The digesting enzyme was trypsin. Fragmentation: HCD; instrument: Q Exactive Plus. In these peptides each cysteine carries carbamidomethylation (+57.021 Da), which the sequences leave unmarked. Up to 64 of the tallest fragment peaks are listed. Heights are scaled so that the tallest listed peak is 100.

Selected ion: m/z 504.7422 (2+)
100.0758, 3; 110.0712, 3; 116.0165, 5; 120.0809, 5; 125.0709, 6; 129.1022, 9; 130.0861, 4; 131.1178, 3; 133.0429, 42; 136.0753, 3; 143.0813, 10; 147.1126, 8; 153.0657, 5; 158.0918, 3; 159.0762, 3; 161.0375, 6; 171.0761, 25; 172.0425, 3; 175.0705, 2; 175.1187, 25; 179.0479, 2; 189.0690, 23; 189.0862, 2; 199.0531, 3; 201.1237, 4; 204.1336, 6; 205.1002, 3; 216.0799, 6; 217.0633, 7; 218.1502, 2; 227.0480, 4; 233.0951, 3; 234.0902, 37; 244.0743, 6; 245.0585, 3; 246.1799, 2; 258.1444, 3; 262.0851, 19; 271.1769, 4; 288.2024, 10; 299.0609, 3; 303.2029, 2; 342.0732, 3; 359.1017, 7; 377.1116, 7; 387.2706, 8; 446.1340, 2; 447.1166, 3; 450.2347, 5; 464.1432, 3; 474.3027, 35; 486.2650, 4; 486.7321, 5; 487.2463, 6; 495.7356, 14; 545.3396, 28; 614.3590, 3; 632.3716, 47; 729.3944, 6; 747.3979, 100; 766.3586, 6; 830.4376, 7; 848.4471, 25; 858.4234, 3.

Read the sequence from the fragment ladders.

Since the precursor at m/z 504.7422 has charge 2+, its neutral mass is 1007.470 Da.

From the C-terminus, the y series, with water plus one proton (19.018) as its origin:
y1 175.1187: +156.1009 = R
y2 288.2024: +113.0837 = L/I
y3 387.2706: +99.0682 = V
y4 474.3027: +87.0321 = S
y5 545.3396: +71.0369 = A
y6 632.3716: +87.0320 = S
y7 747.3979: +115.0263 = D
y8 848.4471: +101.0492 = T
Intact peptide (MH+) less the final y ion: 160.03 = C(+57.02)

b series from the N-terminal end, starting value H+ (1.007):
b2 262.0851: +261.0778 = a gap that may be C(+57.02) + T, or M(+15.99) + N (this step gives no order)
b3 377.1116: +115.0265 = D
b4 464.1432: +87.0316 = S

CTDSASVLR is the matched peptide, and its calculated mass is 1007.471 Da. Telling L from I takes more than these masses.

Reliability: 99%
Fragment assignments: y1 at 175.1187; y2 at 288.2024; y3 at 387.2706; y4 at 474.3027; y5 at 545.3396; y6 at 632.3716; y7 at 747.3979; y8 at 848.4471; b2 at 262.0851; b3 at 377.1116; b4 at 464.1432; y1-NH3 at 158.0918; y2-NH3 at 271.1769; y6-H2O at 614.3590; y7-H2O at 729.3944; y8-H2O at 830.4376; b2-H2O at 244.0743; b3-H2O at 359.1017; b4-H2O at 446.1340; a1 at 133.0429; a2 at 234.0902; prec-H2O++ at 495.7356; internal-SA at 159.0762; internal-ASV at 258.1444